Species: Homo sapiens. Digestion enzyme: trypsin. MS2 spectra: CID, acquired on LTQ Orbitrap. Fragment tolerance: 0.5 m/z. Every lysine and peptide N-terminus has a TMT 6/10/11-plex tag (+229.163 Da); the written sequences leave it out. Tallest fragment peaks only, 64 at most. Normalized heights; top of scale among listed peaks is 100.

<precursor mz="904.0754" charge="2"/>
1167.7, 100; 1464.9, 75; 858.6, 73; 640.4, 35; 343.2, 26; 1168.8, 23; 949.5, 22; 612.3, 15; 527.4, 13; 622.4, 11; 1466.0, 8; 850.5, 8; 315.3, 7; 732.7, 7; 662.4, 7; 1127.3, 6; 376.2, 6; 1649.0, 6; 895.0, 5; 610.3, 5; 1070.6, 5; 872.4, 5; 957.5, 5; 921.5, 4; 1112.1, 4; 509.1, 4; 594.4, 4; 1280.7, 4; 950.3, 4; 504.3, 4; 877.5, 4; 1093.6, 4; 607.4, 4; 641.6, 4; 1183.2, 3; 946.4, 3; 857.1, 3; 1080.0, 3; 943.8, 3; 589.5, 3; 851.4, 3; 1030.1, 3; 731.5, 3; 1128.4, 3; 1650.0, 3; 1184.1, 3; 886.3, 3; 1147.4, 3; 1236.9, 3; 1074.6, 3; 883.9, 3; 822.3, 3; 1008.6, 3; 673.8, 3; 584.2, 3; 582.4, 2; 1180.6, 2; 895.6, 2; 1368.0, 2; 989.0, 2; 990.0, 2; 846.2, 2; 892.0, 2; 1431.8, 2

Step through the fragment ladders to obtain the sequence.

The precursor at m/z 904.0754, charge 2+, has a neutral mass of 1806.136 Da.

Starting from water plus a proton (19.018), the y series reads from the C-terminus:
y1 376.2: +357.2 = K(+229.16)
y2 504.3: +128.1 = Q
y4 662.4: +158.1 = a gap that could be A + S, or G + T
y6 858.6: +196.2 = a gap that could be P + V
y7 957.5: +98.9 = V
y8 1070.6: +113.1 = L/I
y9 1167.7: +97.1 = P
y11 1368.0: +200.3 = a gap that could be A + E, or C + P, or L/I + S, or T + V
y12 1464.9: +96.9 = P
Intact peptide (MH+) less the final y ion: 342.2 = L/I with the terminal +229.16

Beginning at a proton (1.007), read the b ions from the N-terminus:
b1 343.2: +342.2 = L/I with the terminal +229.16
b3 527.4: +184.2 = a gap that could be A + L/I, or P + S
b4 640.4: +113.0 = L/I
b6 850.5: +210.1 = a gap that could be L/I + P
b7 949.5: +99.0 = V
b(n) 1431.8: +482.3 = an unread stretch
(MH+ - H2O) less the final b ion: 357.3 = K(+229.16)

Joining the ladders at b 527.4 and y 1368.0: 87.2 = S

That gives LPSLPLV[gap 196.2][gap 158.1]QK; these steps do not settle the rest. Read L as L or I.

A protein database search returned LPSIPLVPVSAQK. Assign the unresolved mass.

196.2 Da is PV, whose residues add up to 196.121.
158.1 Da is SA, whose residues add up to 158.069.
Peptide mass: 1806.138 Da (calculated).

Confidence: firm
Marked peaks: 315.3 -> a1, 343.2 -> b1, 376.2 -> y1, 504.3 -> y2, 527.4 -> b3, 612.3 -> a4, 622.4 -> b4-H2O, 640.4 -> b4, 641.6 -> b4 iso1, 662.4 -> y4, 850.5 -> b6, 851.4 -> b6 iso1, 858.6 -> y6, 895.0 -> precursor-H2O 2+, 949.5 -> b7, 950.3 -> b7 iso1, 957.5 -> y7, 1070.6 -> y8, 1167.7 -> y9, 1168.8 -> y9 iso1, 1368.0 -> y11, 1431.8 -> b12, 1464.9 -> y12, 1466.0 -> y12 iso1